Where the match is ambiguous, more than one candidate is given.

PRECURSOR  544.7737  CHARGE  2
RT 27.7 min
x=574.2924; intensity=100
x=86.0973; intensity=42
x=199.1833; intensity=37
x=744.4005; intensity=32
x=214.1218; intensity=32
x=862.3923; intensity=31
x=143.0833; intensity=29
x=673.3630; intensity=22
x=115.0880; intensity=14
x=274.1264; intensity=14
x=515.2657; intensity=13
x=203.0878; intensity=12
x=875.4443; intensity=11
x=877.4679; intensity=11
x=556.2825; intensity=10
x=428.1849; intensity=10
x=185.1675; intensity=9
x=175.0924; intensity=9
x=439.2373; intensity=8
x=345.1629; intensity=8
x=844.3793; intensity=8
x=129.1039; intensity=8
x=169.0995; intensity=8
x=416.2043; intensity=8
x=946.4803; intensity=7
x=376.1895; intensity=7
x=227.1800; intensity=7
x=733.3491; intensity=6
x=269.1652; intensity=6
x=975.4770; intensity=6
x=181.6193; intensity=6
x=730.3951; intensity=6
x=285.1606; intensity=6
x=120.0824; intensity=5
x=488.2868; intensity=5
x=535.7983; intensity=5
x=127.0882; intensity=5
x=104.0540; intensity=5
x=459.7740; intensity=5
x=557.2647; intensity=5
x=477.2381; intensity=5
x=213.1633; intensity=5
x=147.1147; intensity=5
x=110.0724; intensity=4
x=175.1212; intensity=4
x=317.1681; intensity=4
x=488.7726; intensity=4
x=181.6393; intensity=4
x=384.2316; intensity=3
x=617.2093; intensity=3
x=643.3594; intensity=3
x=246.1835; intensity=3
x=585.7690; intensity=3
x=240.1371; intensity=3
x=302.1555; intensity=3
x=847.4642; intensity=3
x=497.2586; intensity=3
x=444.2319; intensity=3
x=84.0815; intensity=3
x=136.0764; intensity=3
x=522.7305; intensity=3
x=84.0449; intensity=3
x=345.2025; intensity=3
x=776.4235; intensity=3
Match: AAAMAVPTNDK
Conf.: almost certain, 99%
Modifications: none | Theoretical neutral mass: 1087.5332 Da | Precursor error: -0.3 ppm | Backbone bonds with an ion: 8 of 10 | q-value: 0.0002 | Measured neutral mass: 1087.533 Da | Order not shown by the fragments: N9-D10
Explained peaks: 147.1147 = y(1), 376.1895 = y(3), 477.2381 = y(4), 574.2924 = y(5), 673.3630 = y(6), 744.4005 = y(7), 875.4443 = y(8), 946.4803 = y(9), 143.0833 = b(2), 214.1218 = b(3), 345.1629 = b(4), 416.2043 = b(5), 129.1039 = y(1)-H2O, 556.2825 = y(5)-H2O, 557.2647 = y(5)-NH3, 497.2586 = b(6)-H2O, 115.0880 = a(2), 317.1681 = a(4), 175.0924 = internal AM-CO, 203.0878 = internal AM, 274.1264 = internal AAM, 302.1555 = internal MAV, 428.1849 = internal PTND, 84.0815 = imm. K-NH3, 104.0540 = imm. M

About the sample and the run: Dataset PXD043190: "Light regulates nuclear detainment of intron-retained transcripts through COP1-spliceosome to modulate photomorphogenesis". Sample organism: Arabidopsis thaliana. The sample: genotype: DCS3 overexpression (HA tag); treatment: immunoprecipitation bait DCS3 (HA tag). Proteins were subjected to digestion with trypsin. Instrument = Orbitrap Fusion; fragmentation = HCD.